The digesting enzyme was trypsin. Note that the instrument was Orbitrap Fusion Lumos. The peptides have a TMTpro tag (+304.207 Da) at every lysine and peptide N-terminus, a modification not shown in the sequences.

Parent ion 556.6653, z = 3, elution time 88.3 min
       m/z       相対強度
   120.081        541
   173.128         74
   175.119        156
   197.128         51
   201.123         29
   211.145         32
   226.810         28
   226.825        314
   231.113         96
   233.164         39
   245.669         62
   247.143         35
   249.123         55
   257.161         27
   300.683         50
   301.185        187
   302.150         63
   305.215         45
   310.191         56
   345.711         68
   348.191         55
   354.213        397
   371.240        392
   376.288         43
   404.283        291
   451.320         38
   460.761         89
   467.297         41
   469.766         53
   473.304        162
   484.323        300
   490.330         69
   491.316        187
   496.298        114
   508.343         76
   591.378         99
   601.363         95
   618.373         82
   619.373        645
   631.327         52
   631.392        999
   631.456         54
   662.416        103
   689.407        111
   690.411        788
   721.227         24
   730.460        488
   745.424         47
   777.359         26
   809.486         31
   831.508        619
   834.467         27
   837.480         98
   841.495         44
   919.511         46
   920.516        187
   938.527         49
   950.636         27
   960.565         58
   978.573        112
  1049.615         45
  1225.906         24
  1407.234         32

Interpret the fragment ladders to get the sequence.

The neutral mass calculated from the precursor m/z 556.6653 and charge 3+ is 1666.974 Da.

Beginning at water plus a proton (19.018), read the y ions from the C-terminus:
y1 175.119: +156.101 = R
y3 371.240: +196.121 = a gap, perhaps P + V
y4 484.323: +113.083 = L/I
y5 631.392: +147.069 = F
y6 730.460: +99.068 = V
y7 831.508: +101.048 = T
y8 978.573: +147.065 = F
y9 1049.615: +71.042 = A
Intact peptide (MH+) less the final y ion: 618.37 = a gap (residues unknown)

Stepping through the b ions from the N-terminus, beginning from a proton (1.007):
b1 404.283: +403.276 = V with the terminal +304.21
b2 491.316: +87.033 = S
b3 619.373: +128.057 = Q
b4 690.411: +71.038 = A
b5 837.480: +147.069 = F
b6 938.527: +101.047 = T

From these steps alone: VSQAFTVFL[196.121 Da]R. Any L could be I.

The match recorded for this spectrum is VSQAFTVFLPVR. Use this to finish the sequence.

- PV: calculated 196.121, observed 196.121
Total: 1666.973 Da calculated, 1666.974 Da from the precursor.

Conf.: high
Fragment ions:
ion	m/z
y1	175.119
y3	371.240
y4	484.323
y5	631.392
y6	730.460
y7	831.508
y8	978.573
y9	1049.615
b1	404.283
b2	491.316
b3	619.373
b4	690.411
b5	837.480
b6	938.527
y2-NH3	257.161
y3-NH3	354.213
y4-NH3	467.297
y8-H2O	960.565
b2-H2O	473.304
b3-H2O	601.363
b6-H2O	920.516
a1	376.288
a3	591.378
a4	662.416
a5	809.486
internal TV-CO	173.128
internal PV	197.128
internal TV	201.123
internal LP	211.145
internal FT-H2O	231.113
internal VF	247.143
internal FT	249.123
internal FTV	348.191
F immonium	120.081
tag ion	305.215